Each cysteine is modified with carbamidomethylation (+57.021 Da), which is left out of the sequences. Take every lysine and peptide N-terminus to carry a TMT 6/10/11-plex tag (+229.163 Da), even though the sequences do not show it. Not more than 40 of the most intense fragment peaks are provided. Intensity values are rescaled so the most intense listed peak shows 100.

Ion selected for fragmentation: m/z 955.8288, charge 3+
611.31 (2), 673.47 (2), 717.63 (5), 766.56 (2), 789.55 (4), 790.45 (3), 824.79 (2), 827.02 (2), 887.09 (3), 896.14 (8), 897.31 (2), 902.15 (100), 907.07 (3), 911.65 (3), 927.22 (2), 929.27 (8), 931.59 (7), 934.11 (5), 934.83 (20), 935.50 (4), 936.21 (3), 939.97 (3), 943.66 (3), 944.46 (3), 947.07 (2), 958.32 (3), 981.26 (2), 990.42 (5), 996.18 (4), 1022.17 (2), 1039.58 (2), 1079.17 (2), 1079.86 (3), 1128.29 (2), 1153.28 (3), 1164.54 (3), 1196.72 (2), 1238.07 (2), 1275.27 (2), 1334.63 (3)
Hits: {"FSM(ox)PS(ph)LKGEGPEFDVNLSK": 0.95}
Modified residues: oxidation on M3 and phosphorylation on S5; Molecular formula: C117[13C]12H205N25[15N]3O40PS; Precursor mass error: +0.2 ppm; Intensity explained: 11%; Protein match: Neuroblast differentiation-associated protein AHNAK (AHNAK, Q09666); Organism: Homo sapiens; Measured neutral mass: 2864.465 Da; Order not shown by the fragments: F1-M3, P4-S5, L6-E9, G10-D14, V15-K19
Fragment assignments:
789.55,y5
1334.63,y10
996.18,y14^2
1128.29,y16^2
611.31,b3
766.56,b9^2
1079.17,y16-98^2
717.63,b9-98^2
1153.28,b17-98^2

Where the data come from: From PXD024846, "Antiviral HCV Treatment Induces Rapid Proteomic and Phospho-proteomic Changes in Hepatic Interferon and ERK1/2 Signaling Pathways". The specimen is from Homo sapiens. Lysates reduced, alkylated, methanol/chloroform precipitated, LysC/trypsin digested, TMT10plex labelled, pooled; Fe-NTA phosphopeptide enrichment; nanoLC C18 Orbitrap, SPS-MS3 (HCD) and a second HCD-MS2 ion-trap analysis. Sample conditions: material: liver biopsy; clinical group: chronic hepatitis C virus infection; treatment: before and after direct-acting antiviral therapy mixed in TMT plex. The instrument was Orbitrap Fusion. The fragment scans are low resolution (about ±0.5 m/z).